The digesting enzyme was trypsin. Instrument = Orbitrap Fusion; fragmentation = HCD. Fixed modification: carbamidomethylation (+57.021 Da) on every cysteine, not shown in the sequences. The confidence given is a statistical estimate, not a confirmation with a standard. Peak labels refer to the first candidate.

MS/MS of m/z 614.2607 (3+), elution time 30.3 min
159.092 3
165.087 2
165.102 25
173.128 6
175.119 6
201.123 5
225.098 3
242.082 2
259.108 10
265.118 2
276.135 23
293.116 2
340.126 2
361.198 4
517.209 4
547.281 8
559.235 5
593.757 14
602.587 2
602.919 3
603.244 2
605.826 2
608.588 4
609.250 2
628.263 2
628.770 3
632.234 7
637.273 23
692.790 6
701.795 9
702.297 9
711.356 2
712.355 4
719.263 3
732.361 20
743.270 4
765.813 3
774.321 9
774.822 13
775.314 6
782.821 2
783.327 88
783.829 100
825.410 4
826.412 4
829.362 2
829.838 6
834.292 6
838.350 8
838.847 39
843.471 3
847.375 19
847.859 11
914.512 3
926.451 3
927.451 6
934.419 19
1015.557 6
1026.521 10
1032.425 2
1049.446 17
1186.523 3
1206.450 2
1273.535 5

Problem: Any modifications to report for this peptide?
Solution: Modified: yes (deamidation on N9).

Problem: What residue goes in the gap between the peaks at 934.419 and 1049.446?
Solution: gap=115.027; residue=aspartate (D); residue mass=115.027

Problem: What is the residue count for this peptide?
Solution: The peptide has 14 residues.

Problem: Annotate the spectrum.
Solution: y1 +R at 175.119, y2 +W at 361.198, y3 +W at 547.281, y5 +GQ at 732.361, y7 +SN(deam) at 934.419, y8 +D at 1049.446, y9²⁺ +H at 593.757, y10 +S at 1273.535, y10²⁺ at 637.273, y11²⁺ +E at 701.795, y12²⁺ +Y at 783.327, b2 +FQ at 276.135, y8-NH3 at 1032.425, y10-H2O²⁺ at 628.263, y11-H2O²⁺ at 692.790, y13-H2O²⁺ at 838.350, y13-NH3²⁺ at 838.847, b2-NH3 at 259.108, b6-H2O at 774.321, b6-NH3 at 775.314, parent-NH3³⁺ at 608.588, int SH at 225.098, int YE-CO at 265.118, int YE at 293.116, int SHD at 340.126, int YESH at 517.209, W immonium at 159.092, y11²⁺ isotope at 702.297, y12²⁺ isotope at 783.829

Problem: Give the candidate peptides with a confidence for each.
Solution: FQYESHDSN(deam)GQWWR, almost certain, 99%

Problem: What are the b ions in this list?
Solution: b2.

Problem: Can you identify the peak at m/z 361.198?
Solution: m/z 361.198 is identified as y2, representing the last 2 residues (WR), charge 1+.

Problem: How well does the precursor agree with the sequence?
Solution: Calculation gives m/z 614.2606, hence an error of +0.1 ppm.

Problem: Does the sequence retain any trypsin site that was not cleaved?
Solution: None present.